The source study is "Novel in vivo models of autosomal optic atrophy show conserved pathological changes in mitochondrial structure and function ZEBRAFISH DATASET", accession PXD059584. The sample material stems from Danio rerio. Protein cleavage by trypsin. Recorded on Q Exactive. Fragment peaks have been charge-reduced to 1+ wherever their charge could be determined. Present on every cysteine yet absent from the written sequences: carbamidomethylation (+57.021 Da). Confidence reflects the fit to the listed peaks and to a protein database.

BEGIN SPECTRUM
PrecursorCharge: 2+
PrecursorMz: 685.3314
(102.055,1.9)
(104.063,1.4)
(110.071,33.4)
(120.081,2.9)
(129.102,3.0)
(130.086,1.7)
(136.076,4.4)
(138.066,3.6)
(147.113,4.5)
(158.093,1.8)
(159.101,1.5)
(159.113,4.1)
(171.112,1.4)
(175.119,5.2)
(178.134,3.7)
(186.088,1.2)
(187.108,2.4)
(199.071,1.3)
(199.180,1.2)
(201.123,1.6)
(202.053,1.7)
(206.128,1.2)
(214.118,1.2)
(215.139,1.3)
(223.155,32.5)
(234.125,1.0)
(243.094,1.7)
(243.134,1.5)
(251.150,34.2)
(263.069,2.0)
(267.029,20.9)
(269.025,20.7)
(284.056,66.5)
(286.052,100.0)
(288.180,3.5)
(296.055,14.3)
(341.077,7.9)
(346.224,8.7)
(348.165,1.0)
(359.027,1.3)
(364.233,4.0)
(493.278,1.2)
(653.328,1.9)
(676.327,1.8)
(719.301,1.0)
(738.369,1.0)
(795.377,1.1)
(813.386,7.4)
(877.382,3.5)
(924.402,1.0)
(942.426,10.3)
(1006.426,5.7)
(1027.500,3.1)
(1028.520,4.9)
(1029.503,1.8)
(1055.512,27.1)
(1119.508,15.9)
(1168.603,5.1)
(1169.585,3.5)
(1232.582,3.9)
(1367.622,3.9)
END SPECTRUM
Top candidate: HLIEGTSYM[Oxidation]FR
Match confidence: 99%
Modifications: oxidation on M9 | Calculated monoisotopic mass: 1368.6496 Da | Bond coverage: 6 of 10 | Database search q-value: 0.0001 | Protein's organism: Danio rerio | Residues the ladder does not order: G5-S7, Y8-F10
Matched peaks:
175.119  y1 +R
877.382  y7
1006.426  y8 +E
1119.508  y9 +I
1232.582  y10 +L
251.150  b2 +HL
364.233  b3 +I
493.278  b4 +E
738.369  b7 +GTS
158.093  y1-NH3
813.386  y7-CH4SO
942.426  y8-CH4SO
1055.512  y9-CH4SO
1168.603  y10-CH4SO
346.224  b3-H2O
223.155  a2
653.328  p-CH4SO^2
676.327  p-H2O^2
102.055  imm(E)
110.071  imm(H)
120.081  imm(F)
136.076  imm(Y)